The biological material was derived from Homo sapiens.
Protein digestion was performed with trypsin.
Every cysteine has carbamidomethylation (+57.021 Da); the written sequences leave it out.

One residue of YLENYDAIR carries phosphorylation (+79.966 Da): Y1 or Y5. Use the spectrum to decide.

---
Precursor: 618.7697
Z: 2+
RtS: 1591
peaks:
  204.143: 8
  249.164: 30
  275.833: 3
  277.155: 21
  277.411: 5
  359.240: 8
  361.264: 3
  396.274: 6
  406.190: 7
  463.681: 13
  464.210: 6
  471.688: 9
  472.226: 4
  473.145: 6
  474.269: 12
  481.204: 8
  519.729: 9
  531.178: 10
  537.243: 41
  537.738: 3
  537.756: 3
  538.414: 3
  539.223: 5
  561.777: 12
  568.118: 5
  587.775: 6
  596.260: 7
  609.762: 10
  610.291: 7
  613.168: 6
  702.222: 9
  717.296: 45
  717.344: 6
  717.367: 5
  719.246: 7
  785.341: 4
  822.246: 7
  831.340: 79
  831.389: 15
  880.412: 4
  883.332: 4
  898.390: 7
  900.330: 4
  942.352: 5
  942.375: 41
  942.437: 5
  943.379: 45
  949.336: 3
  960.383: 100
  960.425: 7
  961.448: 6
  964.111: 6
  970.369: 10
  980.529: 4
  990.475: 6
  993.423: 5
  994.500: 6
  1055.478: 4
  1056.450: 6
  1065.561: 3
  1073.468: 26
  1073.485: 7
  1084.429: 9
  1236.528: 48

Modification at Y5 explains y_5+ at 717.296, y_6+ at 831.340 and y_7+ at 960.383; modification at Y1 does not. The position is Y5, as in YLENY[Phospho]DAIR.

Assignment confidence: 99%
Peak assignments:
- 359.240: y_3+
- 474.269: y_4+
- 717.296: y_5+
- 831.340: y_6+
- 960.383: y_7+
- 1073.468: y_8+
- 537.243: y_8++
- 277.155: b_2+
- 949.336: b_7+
- 942.375: y_7-H2O+
- 471.688: y_7-H2O++
- 1056.450: y_8-NH3+
- 609.762: precursor-H2O++
- 1236.528: precursor+
- 943.379: y_7-H2O+ isotope